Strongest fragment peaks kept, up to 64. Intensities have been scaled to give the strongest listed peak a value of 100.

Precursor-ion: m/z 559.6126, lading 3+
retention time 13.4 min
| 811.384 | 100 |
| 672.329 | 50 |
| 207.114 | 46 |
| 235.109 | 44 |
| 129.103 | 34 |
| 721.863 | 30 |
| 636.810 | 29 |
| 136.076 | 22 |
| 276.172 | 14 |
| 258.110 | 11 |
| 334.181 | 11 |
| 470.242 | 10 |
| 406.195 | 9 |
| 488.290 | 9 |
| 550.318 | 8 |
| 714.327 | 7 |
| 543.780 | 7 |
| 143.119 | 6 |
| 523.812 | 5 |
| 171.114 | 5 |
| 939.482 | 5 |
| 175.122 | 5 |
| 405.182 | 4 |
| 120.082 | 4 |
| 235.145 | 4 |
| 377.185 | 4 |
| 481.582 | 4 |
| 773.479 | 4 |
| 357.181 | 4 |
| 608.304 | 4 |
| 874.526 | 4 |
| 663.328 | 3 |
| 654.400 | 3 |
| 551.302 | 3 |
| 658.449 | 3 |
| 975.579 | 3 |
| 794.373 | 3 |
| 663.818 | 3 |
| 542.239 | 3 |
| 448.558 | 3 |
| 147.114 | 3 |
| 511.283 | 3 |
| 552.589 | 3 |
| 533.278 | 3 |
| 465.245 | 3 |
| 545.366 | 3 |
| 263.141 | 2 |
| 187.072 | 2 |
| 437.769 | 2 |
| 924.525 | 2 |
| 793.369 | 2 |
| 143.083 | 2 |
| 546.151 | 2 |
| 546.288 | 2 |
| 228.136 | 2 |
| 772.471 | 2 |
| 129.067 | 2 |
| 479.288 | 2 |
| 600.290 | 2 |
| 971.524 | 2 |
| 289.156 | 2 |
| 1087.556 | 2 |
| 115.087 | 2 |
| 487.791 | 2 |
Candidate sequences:
#1 AYVAGEFKPGGGSHSGR | 0.99
Molecular formula: C73H109N23O23; Calculated mass: 1675.8067 Da; Share of listed intensity explained: 78%; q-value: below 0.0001; From protein: Dissimilatory-type sulfite reductase subunit alpha (dsrA, A0A4P6I528); Neutral mass: 1675.816 Da; Residues the ladder does not order: A1-Y2, G12-G16
Assignments: y1+ = 175.122; y6+ = 600.290; y8+ = 714.327; y9+ = 811.384; y9++ = 406.195; y10+ = 939.482; y10++ = 470.242; y11++ = 543.780; y12++ = 608.304; y13++ = 636.810; y14++ = 672.329; y14+++ = 448.558; y15++ = 721.863; y15+++ = 481.582; b2+ = 235.109; b3+ = 334.181; y9-H2O+ = 793.369; y14-H2O++ = 663.328; y14-NH3++ = 663.818; a2+ = 207.114; int. AG = 129.067; int. VA-CO = 143.119; int. VA = 171.114; int. GE = 187.072; int. VAG = 228.136; int. YV-CO = 235.145; int. AGE = 258.110; int. YV = 263.141; int. FK = 276.172; int. VAGE = 357.181; int. AGEF = 405.182; F immonium = 120.082; Y immonium = 136.076

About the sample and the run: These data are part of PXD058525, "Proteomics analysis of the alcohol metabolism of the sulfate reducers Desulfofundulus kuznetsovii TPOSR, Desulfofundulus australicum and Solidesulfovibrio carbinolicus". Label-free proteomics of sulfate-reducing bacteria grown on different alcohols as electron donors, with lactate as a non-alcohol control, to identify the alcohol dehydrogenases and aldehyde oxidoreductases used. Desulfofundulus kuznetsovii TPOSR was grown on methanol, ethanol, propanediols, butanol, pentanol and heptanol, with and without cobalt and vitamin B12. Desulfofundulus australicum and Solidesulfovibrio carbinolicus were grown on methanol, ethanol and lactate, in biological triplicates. Recorded for this sample: material: cells; genotype: wild type; treatment: electron donor: methanol; dose: 20 mM; medium: sulfate basal medium with cobalt and vitamin B12; time: mid-exponential phase. Protein digestion was performed with trypsin. Note that the data were acquired on Orbitrap Exploris 480 with HCD fragmentation.